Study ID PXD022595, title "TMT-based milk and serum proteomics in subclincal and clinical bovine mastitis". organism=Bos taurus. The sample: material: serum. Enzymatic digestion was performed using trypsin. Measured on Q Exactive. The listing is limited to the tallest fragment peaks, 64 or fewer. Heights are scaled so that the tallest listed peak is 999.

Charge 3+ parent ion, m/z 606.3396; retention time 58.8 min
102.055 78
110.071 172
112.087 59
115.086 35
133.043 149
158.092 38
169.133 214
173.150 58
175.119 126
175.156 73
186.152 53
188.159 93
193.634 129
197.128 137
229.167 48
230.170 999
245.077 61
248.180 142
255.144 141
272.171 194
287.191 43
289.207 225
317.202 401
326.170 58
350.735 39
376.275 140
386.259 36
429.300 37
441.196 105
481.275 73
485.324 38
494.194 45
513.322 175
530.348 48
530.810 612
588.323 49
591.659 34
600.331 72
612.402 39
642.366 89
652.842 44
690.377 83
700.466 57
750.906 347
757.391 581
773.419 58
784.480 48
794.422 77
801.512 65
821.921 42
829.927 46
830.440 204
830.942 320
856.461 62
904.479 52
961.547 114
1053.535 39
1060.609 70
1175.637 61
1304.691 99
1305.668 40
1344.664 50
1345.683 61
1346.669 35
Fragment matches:
| m/z | ion |
|---|---|
| 102.06 | imm(E) |
| 112.09 | imm(R-NH3) |
| 133.04 | imm(C(cam)) |
| 158.09 | y1-NH3 |
| 169.13 | int PV-CO |
| 175.12 | y1 |
| 197.13 | int PV |
| 230.17 | whole tag |
| 245.08 | int ED |
| 255.14 | y2-NH3 |
| 272.17 | y2 |
| 289.21 | a1 |
| 317.20 | b1 |
| 326.17 | int PVE |
| 350.74 | y4++ |
| 386.26 | a2 |
| 429.30 | int AK(+229.16) |
| 441.20 | int PVED |
| 481.28 | y6++ |
| 485.32 | a3 |
| 513.32 | b3 |
| 530.35 | int TAK(+229.16) |
| 530.81 | y7++ |
| 588.32 | y8++ |
| 600.33 | precursor-H2O+++ |
| 612.40 | y3-NH3 |
| 642.37 | b4 |
| 652.84 | y9++ |
| 690.38 | int C(+57.02)TAK(+229.16) |
| 700.47 | y4 |
| 750.91 | y11++ |
| 757.39 | b5 |
| 773.42 | b10++ |
| 784.48 | y5-NH3 |
| 801.51 | y5 |
| 856.46 | b6 |
| 961.55 | y6 |
| 1060.61 | y7 |
| 1175.64 | y8 |
| 1304.69 | y9 |
ID: (+229.16)-SPVEDVC(+57.02)TAK(+229.16)PR
P(correct): 0.99
Chemical formula: C72[13C]8H135N19[15N]2O24S | Theoretical neutral mass: 1815.9919 Da | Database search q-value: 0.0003 | Species: Bos taurus | Residues whose order the peaks leave open: P2-V3, A9-K10